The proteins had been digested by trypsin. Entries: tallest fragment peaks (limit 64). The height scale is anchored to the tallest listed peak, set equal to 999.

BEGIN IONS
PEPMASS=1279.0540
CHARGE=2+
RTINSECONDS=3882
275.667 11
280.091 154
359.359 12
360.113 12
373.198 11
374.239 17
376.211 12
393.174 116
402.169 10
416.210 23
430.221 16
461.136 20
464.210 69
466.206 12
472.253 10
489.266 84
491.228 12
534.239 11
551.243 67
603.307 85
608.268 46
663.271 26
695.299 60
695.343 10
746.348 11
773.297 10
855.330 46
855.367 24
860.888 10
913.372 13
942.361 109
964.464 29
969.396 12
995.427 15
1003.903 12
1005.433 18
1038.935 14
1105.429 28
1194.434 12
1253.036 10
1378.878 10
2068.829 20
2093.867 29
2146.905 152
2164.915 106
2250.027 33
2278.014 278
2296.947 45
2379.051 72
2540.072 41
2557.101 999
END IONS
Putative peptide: FLLDNPYTHTYSYSC[+57.0215]SGSAITC[+57.0215]
Conf.: very strong, 99%
Modifications: carbamidomethylation on C15 and carbamidomethylation on C22 | Monoisotopic mass: 2556.0937 Da | Matched intensity: 86% | From protein: Phospholipase A2 (PLA2G1B, P04054) | Location: 85-106 | Neutral mass: 2556.093 Da | Order not fixed by the main ion series: F1-L2, P6-T8, H9-S12
Peaks accounted for: 280.091 is y2 +TC[+57.0215], 393.174 is y3 +I, 464.210 is y4 +A, 551.243 is y5 +S, 608.268 is y6 +G, 695.299 is y7 +S, 855.330 is y8 +C[+57.0215], 942.361 is y9 +S, 1105.429 is y10 +Y, 2068.829 is y18, 2296.947 is y20 +LD, 374.239 is b3 +FLL, 489.266 is b4 +D, 603.307 is b5 +N, 964.464 is b8 +PYT, 2093.867 is b18, 2164.915 is b19 +A, 2278.014 is b20 +I, 2379.051 is b21 +T, 995.427 is b17-NH3^2, 1038.935 is b18-NH3^2, 2146.905 is b19-H2O, 2557.101 is parent